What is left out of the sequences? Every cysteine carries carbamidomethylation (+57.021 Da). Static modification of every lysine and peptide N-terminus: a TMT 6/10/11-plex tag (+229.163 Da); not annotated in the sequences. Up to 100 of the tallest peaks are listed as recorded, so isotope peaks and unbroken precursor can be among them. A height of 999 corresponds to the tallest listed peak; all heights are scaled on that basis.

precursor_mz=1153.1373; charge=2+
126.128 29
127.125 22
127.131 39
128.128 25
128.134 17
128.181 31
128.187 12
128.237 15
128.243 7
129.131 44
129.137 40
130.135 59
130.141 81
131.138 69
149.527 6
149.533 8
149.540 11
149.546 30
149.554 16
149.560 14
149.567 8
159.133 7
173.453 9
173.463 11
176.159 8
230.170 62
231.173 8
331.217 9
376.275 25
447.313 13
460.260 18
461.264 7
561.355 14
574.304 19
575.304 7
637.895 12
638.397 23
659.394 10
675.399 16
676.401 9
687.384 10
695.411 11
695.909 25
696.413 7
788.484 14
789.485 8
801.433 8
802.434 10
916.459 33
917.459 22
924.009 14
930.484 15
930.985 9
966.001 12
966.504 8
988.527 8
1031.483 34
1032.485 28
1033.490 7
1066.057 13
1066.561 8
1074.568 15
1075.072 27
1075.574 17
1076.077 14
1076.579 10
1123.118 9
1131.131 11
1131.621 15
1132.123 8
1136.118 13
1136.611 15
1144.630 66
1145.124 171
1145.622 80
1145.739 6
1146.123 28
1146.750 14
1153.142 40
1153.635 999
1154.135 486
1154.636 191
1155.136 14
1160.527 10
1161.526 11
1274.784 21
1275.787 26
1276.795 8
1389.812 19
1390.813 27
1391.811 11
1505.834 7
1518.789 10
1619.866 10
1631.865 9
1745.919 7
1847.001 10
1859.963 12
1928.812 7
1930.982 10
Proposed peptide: TENLNDDEKLNNAK
Est. probability: 0.99
Close rivals: none in contention
Mods: only the fixed ones
Formula: C89[13C]12H168N23[15N]3O34
Calculated monoisotopic mass: 2304.2530 Da
Precursor mass error: +3.1 ppm
Backbone bonds with an ion: 13 of 13
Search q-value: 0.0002
Protein match: Plastin-2 (LCP1, P13796)
Protein positions: 571-584
Precursor neutral mass: 2304.260 Da
Order taken from the database: none
Ion assignments:
126.128	tag reporter
127.125	tag reporter
127.131	tag reporter
128.128	tag reporter
128.134	tag reporter
129.131	tag reporter
129.137	tag reporter
130.135	tag reporter
130.141	tag reporter
131.138	tag reporter
230.170	intact tag
231.173	intact tag 13C
331.217	b(1)
376.275	y(1)
447.313	y(2)
460.260	b(2)
461.264	b(2) 13C
561.355	y(3)
574.304	b(3)
575.304	b(3) 13C
637.895	y(7)^2
659.394	a(4)
675.399	y(4)
676.401	y(4) 13C
687.384	b(4)
695.411	y(8)^2
788.484	y(5)
789.485	y(5) 13C
801.433	b(5)
916.459	b(6)
917.459	b(6) 13C
1031.483	b(7)
1032.485	b(7) 13C
1033.490	b(7) 13C2
1144.630	precursor-NH3^2
1145.124	precursor-NH3^2 13C
1145.622	precursor-NH3^2 13C2
1145.739	y(6)
1146.123	precursor-NH3^2 13C3
1160.527	b(8)
1161.526	b(8) 13C
1274.784	y(7)
1275.787	y(7) 13C
1276.795	y(7) 13C2
1389.812	y(8)
1390.813	y(8) 13C
1391.811	y(8) 13C2

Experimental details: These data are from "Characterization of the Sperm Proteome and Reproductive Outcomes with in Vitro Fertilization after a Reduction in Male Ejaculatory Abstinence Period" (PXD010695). Sample organism: Homo sapiens. The sample: material: sperm from semen; clinical group: normal. The sample was digested using trypsin. The measurements used Orbitrap Fusion as the mass spectrometer and HCD for fragmentation.